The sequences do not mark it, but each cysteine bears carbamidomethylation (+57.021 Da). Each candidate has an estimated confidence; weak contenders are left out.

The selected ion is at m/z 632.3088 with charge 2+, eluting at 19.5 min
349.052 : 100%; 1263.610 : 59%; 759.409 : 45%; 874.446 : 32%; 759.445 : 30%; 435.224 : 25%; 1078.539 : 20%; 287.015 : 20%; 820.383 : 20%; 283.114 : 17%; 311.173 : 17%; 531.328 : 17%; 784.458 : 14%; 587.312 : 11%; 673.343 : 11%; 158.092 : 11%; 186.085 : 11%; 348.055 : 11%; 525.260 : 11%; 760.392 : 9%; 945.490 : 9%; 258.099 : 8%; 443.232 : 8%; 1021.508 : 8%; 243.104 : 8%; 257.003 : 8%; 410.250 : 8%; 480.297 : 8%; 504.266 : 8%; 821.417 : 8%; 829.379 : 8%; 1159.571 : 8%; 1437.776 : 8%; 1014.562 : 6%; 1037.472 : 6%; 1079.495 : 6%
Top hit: NAGFDPARPTAF [fairly confident, 85%]; or something else [doubtful, 15%]
Modified residues: none; Calculated monoisotopic mass: 1262.6044 Da; Precursor error: -1.1 ppm; Intensity explained: 37%; Termini: one end was not made by the enzyme
Fragment annotation:
* 1263.610 = prec
* 759.409 = y7
* 874.446 = y8
* 435.224 = y4
* 1078.539 = y10
* 158.092 = a2
* 186.085 = b2
* 1021.508 = y9
* 243.104 = b3
* 829.379 = b8

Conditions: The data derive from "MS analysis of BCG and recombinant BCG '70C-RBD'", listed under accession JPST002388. Conditions of this sample: organism: Mycobacterium bovis BCG; medium: Sauton medium; extract: SDS-PAGE gel band, in-gel trypsin digest. Peptides were produced with trypsin as the protease. Which instrument? TripleTOF 5600.